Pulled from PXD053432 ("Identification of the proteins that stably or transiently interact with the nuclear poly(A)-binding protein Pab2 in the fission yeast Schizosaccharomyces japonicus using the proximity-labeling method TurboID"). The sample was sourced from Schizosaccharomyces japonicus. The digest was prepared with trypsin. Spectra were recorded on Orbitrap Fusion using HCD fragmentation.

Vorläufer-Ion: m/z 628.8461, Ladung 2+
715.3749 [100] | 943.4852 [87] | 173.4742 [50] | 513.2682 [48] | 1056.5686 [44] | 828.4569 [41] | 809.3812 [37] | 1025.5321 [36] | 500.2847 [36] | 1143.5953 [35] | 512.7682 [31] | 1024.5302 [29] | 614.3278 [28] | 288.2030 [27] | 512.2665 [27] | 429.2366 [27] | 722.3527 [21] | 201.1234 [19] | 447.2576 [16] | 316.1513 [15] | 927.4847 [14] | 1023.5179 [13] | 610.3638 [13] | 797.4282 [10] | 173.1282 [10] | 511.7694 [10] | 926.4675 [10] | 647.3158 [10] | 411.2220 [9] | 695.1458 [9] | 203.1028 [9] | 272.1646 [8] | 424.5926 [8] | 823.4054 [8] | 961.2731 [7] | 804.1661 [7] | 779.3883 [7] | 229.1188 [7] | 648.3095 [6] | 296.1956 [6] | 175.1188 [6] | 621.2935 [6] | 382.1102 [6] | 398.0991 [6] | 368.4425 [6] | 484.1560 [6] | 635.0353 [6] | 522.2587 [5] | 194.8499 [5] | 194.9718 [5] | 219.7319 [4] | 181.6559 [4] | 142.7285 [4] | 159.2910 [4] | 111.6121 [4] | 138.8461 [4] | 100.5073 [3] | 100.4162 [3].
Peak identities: {"175.1188": "y1 +R", "288.2030": "y2 +I", "500.2847": "y4 +PD", "614.3278": "y5 +N", "715.3749": "y6 +T", "828.4569": "y7 +I", "943.4852": "y8 +D", "1056.5686": "y9 +L", "1143.5953": "y10 +S", "201.1234": "b2 +IS", "429.2366": "b4 +LD", "296.1956": "b3-H2O", "411.2220": "b4-H2O", "173.1282": "a2", "229.1188": "internal LD", "316.1513": "internal SLD"}
Candidate sequences:
  ISLDITNPDIR 99%
Mass error: +0.3 ppm
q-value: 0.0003
Protein match: U1 snRNP-associated protein Usp107 (usp107, B6K634)
Stretches of unproven order: P8-D9